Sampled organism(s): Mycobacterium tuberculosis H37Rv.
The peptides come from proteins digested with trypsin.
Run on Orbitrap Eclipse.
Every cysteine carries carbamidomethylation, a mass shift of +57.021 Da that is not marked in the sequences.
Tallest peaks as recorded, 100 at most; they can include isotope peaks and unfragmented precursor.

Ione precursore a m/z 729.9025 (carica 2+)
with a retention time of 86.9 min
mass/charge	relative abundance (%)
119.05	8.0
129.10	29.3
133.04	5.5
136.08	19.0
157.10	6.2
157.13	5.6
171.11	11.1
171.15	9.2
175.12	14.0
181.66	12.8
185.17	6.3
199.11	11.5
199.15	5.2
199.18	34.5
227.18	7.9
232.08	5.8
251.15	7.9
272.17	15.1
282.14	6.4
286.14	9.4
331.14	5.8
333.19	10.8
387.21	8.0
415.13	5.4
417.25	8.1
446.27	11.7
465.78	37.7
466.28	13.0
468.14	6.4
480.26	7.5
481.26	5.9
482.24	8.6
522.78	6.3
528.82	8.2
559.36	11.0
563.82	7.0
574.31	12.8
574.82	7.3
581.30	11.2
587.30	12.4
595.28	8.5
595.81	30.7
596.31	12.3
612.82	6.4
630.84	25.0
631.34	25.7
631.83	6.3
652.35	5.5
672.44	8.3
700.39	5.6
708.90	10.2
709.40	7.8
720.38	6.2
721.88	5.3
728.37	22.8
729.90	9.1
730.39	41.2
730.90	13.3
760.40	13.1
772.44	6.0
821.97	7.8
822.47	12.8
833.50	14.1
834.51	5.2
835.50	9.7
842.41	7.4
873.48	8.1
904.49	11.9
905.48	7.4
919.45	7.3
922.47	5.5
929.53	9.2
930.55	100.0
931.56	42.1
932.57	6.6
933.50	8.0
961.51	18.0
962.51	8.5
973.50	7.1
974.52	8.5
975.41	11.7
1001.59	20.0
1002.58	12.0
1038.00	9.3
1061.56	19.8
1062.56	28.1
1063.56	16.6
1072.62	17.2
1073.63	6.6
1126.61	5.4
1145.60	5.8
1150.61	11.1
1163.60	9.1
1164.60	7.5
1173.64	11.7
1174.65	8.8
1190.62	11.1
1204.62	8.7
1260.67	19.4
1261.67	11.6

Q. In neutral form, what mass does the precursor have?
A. The expression (m/z − 1.00728) × 2 evaluates to 1457.790 Da.

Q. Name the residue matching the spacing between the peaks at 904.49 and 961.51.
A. With a residue mass of 57.02, glycine (G) matches the gap of 57.02.

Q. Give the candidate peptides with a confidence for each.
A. VVPTTGPLVDTFGR [near certain, 99%]

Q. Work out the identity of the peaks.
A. 175.12 y1, 480.26 y4, 595.28 y5, 904.49 y8, 961.51 y9, 1062.56 y10, 1163.60 y11, 1260.67 y12, 630.84 y12++, 199.15 b2, 652.35 b7, 522.78 y10-H2O++, 1145.60 y11-H2O, 171.15 a2, 729.90 precursor++, 631.34 y12++ isotope, 631.83 y12++ 2nd isotope, 962.51 y9 isotope, 1063.56 y10 isotope, 1164.60 y11 isotope, 1261.67 y12 isotope
Likely co-fragmented peptide: IICAVEENSTAAPPLTHIPR [z=3] - 227.18 b2, 272.17 y2, 387.21 b3, 833.50 y7, 930.55 y8, 1001.59 y9, 1072.62 y10